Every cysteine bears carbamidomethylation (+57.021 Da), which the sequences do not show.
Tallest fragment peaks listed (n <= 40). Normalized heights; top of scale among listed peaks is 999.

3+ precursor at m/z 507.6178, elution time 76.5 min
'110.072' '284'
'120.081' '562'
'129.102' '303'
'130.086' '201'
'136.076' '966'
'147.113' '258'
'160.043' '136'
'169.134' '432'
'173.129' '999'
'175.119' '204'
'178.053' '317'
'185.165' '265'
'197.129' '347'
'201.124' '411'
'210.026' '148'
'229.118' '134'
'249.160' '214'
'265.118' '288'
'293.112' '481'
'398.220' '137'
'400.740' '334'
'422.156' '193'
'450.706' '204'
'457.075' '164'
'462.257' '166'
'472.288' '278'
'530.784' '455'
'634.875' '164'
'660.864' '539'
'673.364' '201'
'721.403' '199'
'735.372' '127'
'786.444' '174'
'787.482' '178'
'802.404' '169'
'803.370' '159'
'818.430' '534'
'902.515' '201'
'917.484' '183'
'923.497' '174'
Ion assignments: 175.119 is y(1)+ +R | 472.288 is y(4)+ +PIS | 673.364 is y(6)+ +NS | 786.444 is y(7)+ +I | 462.257 is y(8)++ +H | 530.784 is y(9)++ +H | 660.864 is y(11)++ +FI | 201.124 is b(2)+ +SI | 173.129 is a(2)+ | 398.220 is internal-FIH | 110.072 is immonium H | 120.081 is immonium F
Best match: SIFIHHINSPISR (0.99)
Monoisotopic mass: 1519.8259 Da
Precursor mass error: +3.7 ppm
Share of listed intensity explained: 37%
Backbone bonds with an ion: 7 of 12
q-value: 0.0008
From protein: ATP-dependent bile acid permease (YBT1, P32386)
Protein positions: 228-240
Organism: Saccharomyces cerevisiae

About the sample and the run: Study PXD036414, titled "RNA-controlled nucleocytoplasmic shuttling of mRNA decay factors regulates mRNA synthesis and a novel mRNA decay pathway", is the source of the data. Sample origin: Saccharomyces cerevisiae. Peptides were generated by digestion with trypsin. Note that the data were acquired on Q Exactive with HCD fragmentation.